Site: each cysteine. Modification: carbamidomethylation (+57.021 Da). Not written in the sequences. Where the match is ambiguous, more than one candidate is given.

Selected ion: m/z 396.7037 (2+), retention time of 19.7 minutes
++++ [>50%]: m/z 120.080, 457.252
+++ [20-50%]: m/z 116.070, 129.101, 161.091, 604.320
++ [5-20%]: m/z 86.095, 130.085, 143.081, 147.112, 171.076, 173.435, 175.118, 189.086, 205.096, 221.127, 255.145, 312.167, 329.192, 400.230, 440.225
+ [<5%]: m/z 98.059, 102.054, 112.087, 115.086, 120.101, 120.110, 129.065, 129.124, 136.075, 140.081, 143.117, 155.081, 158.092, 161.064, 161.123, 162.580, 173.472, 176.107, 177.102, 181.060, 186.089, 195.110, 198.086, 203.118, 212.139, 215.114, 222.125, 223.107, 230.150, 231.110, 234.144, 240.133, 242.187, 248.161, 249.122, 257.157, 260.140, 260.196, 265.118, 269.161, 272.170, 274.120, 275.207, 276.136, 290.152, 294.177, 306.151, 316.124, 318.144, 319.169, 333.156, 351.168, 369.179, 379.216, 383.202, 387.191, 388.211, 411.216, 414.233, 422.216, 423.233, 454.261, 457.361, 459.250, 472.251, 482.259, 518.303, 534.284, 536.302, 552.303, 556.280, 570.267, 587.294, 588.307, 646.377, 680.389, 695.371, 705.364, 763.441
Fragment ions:
112.087  imm R-NH3
120.080  imm F
129.065  int GA
155.081  int GP
158.092  y1-NH3
161.091  a2
171.076  b2-H2O
175.118  y1
177.102  int FG-CO
189.086  b2
205.096  int FG
221.127  int TF-CO
231.110  int TF-H2O
249.122  int TF
255.145  y2-NH3
272.170  y2
276.136  int FGA
312.167  y3-NH3
318.144  b3-H2O
329.192  y3
333.156  int FGAG
383.202  y4-NH3
400.230  y4
440.225  y5-NH3
457.252  y5
587.294  y6-NH3
604.320  y6
705.364  y7
Leading candidate: STFGAGPR [99%]
Formula: C34H53N11O11
Monoisotopic mass: 791.3926 Da
Precursor error: +0.3 ppm
Explained intensity: 60%
Bonds covered: 7 of 7
Source protein: TonB-dependent receptor plug domain protein (HMPREF0397_0113, D5RA78)
Protein positions: 631-638
Organism: Fusobacterium nucleatum
Neutral mass: 791.393 Da
Residues whose order the peaks leave open: none

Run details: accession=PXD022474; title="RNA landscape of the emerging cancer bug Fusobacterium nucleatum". The specimen is from Fusobacterium nucleatum subsp. nucleatum ATCC 23726. Experimental condition: strain: ATCC 23726. Protease: trypsin. The mass spectrometer used was Orbitrap Fusion, with HCD as the fragmentation method.